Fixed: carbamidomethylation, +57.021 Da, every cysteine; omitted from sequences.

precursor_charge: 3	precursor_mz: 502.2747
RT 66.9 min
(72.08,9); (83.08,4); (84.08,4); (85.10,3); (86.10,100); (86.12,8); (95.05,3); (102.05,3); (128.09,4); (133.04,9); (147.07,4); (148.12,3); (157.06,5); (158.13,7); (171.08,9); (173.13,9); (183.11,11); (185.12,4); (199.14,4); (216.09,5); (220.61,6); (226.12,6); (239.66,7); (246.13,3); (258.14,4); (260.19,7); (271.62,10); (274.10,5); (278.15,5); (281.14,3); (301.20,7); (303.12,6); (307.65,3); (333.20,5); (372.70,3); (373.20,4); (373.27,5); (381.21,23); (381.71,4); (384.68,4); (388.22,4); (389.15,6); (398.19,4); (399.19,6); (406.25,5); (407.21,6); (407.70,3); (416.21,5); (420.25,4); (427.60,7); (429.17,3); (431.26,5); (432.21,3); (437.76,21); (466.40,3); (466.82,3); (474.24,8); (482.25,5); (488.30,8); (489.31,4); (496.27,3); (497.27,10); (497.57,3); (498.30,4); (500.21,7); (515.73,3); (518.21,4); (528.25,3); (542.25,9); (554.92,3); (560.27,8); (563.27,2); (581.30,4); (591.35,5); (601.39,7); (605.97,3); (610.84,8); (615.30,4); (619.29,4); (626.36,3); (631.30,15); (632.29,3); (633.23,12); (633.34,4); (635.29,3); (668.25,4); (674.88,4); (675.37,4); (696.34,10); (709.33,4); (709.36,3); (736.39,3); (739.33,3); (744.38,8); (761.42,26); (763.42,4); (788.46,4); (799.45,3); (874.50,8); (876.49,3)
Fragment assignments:
y3 +ILK	373.27
y4 +D	488.30
y5 +L	601.39
y5(2+)	301.20
y6 +C	761.42
y6(2+)	381.21
y7 +I	874.50
y7(2+)	437.76
b4	416.21
b6 +SG	560.27
b7 +A	631.30
b8 +I	744.38
y6-NH3(2+)	372.70
b2-H2O	183.11
b4-NH3	399.19
b6-H2O	542.25
a2	173.13
precursor-H2O(3+)	496.27
CLD internal	389.15
imm L/I	86.10
imm C(cam)	133.04
Matches:
* ISSQSGAICLDILK - 0.99
Modifications: only the fixed ones | Chemical formula: C64H113N17O22S | Calculated mass: 1503.7967 Da | Precursor mass error: +3.7 ppm | Matched intensity: 45% | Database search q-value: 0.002 | Protein: E2 ubiquitin-conjugating enzyme (L484_008835, W9RHB5) | Neutral mass: 1503.802 Da | Cleavage: one end was not made by the enzyme

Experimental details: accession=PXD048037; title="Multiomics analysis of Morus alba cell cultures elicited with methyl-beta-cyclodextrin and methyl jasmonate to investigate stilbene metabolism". Sample source (organism): Morus alba. Experimental condition: material: suspension culture cells; extract: total protein, phenol extraction, tryptic digest. The digest was prepared with trypsin. Instrument used: 6550 iFunnel Q-TOF LC/MS. Fragmentation used: CID.